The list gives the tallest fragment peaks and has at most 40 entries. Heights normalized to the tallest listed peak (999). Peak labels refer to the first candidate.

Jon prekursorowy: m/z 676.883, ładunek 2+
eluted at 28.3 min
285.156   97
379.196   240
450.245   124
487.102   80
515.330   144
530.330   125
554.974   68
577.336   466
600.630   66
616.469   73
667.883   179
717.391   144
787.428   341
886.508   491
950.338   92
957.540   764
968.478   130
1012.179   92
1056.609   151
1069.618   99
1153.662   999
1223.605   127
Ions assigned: y_5 at 530.33; y_7 at 787.43; y_8 at 886.51; y_9 at 957.54; y_10 at 1056.61; y_11 at 1153.66; y_11²⁺ at 577.34; b_4-NH3 at 379.20; p-H2O²⁺ at 667.88; internal-NGL at 285.16
Sequence: QAPVAVQENGLVK
Certainty: firm, 99%
Mods: none | Calculated monoisotopic mass: 1351.7460 Da | Cleavages seen: 6 of 12 | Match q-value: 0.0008 | Taxon: Arabidopsis thaliana | Precursor neutral mass: 1351.751 Da | Specificity: one end was not made by the enzyme | Order not fixed by the main ion series: Q1-A2, Q7-E8, N9-K13

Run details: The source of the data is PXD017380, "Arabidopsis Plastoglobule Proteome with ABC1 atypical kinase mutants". The sample originates from Arabidopsis thaliana. Sample conditions: strain: Col-0; time: 2.5 weeks growth; medium: soil, 16 hour photoperiod. The protease here was trypsin. Measured on Q Exactive.